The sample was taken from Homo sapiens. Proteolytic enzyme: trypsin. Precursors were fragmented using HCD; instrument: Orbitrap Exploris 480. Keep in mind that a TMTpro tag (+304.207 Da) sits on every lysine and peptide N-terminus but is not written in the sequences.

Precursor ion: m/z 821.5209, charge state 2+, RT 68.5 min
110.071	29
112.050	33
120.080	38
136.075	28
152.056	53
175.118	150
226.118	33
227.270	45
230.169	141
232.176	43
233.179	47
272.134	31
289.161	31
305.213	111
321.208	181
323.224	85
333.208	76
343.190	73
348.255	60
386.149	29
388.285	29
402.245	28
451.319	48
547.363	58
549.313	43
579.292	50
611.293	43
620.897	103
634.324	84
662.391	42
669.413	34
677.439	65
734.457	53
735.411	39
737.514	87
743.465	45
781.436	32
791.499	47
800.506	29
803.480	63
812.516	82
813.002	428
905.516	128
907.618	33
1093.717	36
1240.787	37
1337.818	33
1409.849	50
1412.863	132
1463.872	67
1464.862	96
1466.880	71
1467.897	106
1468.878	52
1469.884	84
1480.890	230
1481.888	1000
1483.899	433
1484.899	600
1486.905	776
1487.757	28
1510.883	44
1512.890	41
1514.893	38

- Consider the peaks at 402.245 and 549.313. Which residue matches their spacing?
  Difference 147.068, in line with phenylalanine (F) (residue mass 147.068).

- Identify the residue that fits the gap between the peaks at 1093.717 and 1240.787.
  For a gap of 147.070, the match is phenylalanine (F), with residue mass 147.068.

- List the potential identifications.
  KGLSVFLNR (almost certain)

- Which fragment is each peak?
  120.080: Imm-F, 175.118: y(1), 272.134: y(2)-NH3, 289.161: y(2), 305.213: intact tag, 402.245: y(3), 547.363: b(5)++, 549.313: y(4), 620.897: b(6)++, 677.439: b(7)++, 734.457: b(8)++, 735.411: y(6), 737.514: b(1), 812.516: p-H2O++, 813.002: p-NH3++, 905.516: y(8), 907.618: b(3), 1093.717: b(5), 1240.787: b(6)

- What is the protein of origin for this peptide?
  Transmembrane glycoprotein NMB (GPNMB, Q14956), residues 539 to 547.

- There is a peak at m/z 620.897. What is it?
  m/z: 620.897 | Ion: b(6)++ | Description: the first 6 residues (KGLSVF), charge 2+